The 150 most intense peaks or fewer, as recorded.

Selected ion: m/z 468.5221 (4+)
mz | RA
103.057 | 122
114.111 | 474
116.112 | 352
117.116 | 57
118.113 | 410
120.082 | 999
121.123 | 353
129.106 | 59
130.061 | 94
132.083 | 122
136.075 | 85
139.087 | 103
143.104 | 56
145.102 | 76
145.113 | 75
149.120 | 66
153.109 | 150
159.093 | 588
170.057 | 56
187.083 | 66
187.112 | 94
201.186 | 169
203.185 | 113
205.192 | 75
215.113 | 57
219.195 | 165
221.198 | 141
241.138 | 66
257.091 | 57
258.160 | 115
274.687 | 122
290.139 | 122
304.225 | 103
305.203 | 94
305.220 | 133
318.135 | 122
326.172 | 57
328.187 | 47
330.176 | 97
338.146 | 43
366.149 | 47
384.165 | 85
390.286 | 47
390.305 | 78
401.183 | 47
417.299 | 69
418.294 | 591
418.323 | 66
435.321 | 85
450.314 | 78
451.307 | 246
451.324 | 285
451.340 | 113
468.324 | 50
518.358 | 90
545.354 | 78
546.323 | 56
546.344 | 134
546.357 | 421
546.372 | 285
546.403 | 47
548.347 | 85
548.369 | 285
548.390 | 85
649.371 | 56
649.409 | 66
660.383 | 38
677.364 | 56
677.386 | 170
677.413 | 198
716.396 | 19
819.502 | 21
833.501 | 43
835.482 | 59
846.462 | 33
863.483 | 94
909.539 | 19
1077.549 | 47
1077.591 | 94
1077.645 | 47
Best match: [+304.2054]-LQMWVDVFPK[+304.2054]
Match confidence: 99%
Error: -2.3 ppm
Backbone bonds with an ion: 8 of 9
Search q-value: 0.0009
Source protein: C2 domain-containing protein (MYOF, A0ABI7XJ63)
Measured neutral mass: 1870.059 Da
Assigned peaks: 451.324 (y1), 548.369 (y2), 274.687 (y2²⁺), 909.539 (y5), 418.294 (b1), 546.357 (b2), 677.386 (b3), 863.483 (b4), 1077.591 (b6), 660.383 (b3-NH3), 846.462 (b4-NH3), 390.305 (a1), 518.358 (a2), 649.409 (a3), 835.482 (a4), 401.183 (internal WVD), 159.093 (W immonium), 114.111 (reporter), 116.112 (reporter), 117.116 (reporter), 118.113 (reporter), 121.123 (reporter)

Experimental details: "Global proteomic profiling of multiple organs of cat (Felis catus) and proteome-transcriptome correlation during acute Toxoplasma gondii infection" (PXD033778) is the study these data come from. The sample was prepared from Felis catus. The sample: time: 7 days post-infection. The proteins had been digested by trypsin. Mass spectrometer used: TripleTOF 5600.